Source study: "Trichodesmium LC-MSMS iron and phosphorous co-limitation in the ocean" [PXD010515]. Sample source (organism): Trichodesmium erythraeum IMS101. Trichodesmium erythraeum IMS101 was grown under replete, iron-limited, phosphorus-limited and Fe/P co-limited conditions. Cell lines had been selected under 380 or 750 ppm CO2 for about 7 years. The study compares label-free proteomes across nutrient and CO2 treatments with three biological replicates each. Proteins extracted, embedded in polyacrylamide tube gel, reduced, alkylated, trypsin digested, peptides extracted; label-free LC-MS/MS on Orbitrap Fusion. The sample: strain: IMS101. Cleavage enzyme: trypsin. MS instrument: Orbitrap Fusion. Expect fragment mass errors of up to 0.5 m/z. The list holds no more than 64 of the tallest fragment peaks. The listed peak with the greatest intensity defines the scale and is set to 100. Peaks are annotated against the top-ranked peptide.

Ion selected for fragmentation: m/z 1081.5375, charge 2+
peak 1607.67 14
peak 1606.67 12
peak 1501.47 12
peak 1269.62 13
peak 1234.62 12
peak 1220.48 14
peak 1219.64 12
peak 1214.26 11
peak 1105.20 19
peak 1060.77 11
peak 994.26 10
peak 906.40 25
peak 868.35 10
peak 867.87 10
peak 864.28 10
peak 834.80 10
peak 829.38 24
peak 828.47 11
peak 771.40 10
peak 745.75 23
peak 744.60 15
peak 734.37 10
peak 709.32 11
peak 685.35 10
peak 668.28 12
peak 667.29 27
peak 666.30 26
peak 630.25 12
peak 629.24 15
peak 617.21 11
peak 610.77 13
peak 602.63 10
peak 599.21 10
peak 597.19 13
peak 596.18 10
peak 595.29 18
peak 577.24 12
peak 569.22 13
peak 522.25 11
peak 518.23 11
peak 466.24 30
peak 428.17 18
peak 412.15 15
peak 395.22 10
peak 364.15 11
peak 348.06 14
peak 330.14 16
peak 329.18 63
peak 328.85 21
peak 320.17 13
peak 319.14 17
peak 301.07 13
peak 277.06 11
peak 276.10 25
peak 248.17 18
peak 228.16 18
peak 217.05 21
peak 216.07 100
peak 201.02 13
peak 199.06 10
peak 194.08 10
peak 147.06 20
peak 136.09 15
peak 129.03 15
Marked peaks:
y1-H2O+: 129.03
Imm-Y: 136.09
y1+: 147.06
b2-NH3+: 199.06
b2+: 216.07
y2+: 248.17
a3+ or y3-H2O+: 301.07
y3+: 319.14
b3+: 329.18
b4+: 428.17
y4+: 466.24
y5-H2O+: 577.24
y5+: 595.29
b10++ or y10++: 610.77
y6+: 666.30
b6-H2O+: 667.29
b6+: 685.35
y7+: 829.38
y14++: 867.87
y10+: 1219.64
b10+: 1220.48
y13+: 1606.67
y13+ iso1: 1607.67
Ranked matches: {"TNIVKEEENYLYAEFATK": "99%"}
Modifications: none | Elemental formula: C98H148N22O33 | Monoisotopic mass: 2161.0579 Da | Precursor mass error: +1.2 ppm | Matched intensity: 48% | Protein match: DUF1499 domain-containing protein (Tery_1824, Q114J3) | Protein positions: 105-122 | Precursor neutral mass: 2161.060 Da | Residues whose order the peaks leave open: T1-N2, N9-Y10